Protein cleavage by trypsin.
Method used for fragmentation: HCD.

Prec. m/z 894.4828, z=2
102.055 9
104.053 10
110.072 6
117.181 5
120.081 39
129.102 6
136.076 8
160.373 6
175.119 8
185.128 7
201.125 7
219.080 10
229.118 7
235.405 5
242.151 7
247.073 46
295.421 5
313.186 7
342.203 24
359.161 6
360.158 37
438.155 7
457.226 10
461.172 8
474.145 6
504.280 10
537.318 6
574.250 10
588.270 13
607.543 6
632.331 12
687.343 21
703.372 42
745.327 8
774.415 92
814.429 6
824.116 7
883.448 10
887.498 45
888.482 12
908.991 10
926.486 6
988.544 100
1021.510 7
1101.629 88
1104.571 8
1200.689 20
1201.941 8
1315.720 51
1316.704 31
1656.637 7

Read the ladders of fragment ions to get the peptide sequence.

The neutral mass calculated from the precursor m/z 894.4828 and charge 2+ is 1786.951 Da.

y fragments, read from the C-terminus, starting with one water and one proton (19.018):
y1 175.119: +156.101 = R
y? 504.280: +329.161 = an unresolved gap
y? 632.331: +128.051 = Q
y? 703.372: +71.041 = A
y? 774.415: +71.043 = A
y? 887.498: +113.083 = L/I
y? 988.544: +101.046 = T
y? 1101.629: +113.085 = L/I
y? 1200.689: +99.060 = V
y? 1315.720: +115.031 = D
How far from the last y ion to MH+? 472.24 = an unresolved gap

b ions read from the N-terminal end; the starting point is a proton (1.007):
b2 247.073: +246.066 = a mass that would fit D + M
b3 360.158: +113.085 = L/I
b5 588.270: +228.112 = a mass that would fit D + L/I, or E + V, or M + P
b6 687.343: +99.073 = V

Joining the ladders at b 360.158 and y 1315.720: 113.09 = L/I

These steps get as far as [246.066 Da]LLDVLTLAAQ[329.161 Da]R, leaving the gaps open. Read L as L or I.

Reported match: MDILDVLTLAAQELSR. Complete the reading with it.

MD accounts for the 246.066 gap (calc. 246.067).
ELS accounts for the 329.161 gap (calc. 329.159).
Total: 1786.950 Da calculated, 1786.951 Da from the precursor.

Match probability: 0.99
Peak annotations: {"102.055": "immonium E", "104.053": "immonium M", "175.119": "y1", "185.128": "internal-LA", "201.125": "internal-LS", "219.080": "a2", "229.118": "internal-DI", "247.073": "b2", "342.203": "internal-DIL", "360.158": "b3", "457.226": "internal-DILD", "504.280": "y4", "588.270": "b5", "632.331": "y5", "687.343": "b6", "703.372": "y6", "774.415": "y7", "883.448": "b8-H2O", "887.498": "y8", "988.544": "y9", "1101.629": "y10", "1200.689": "y11", "1315.720": "y12"}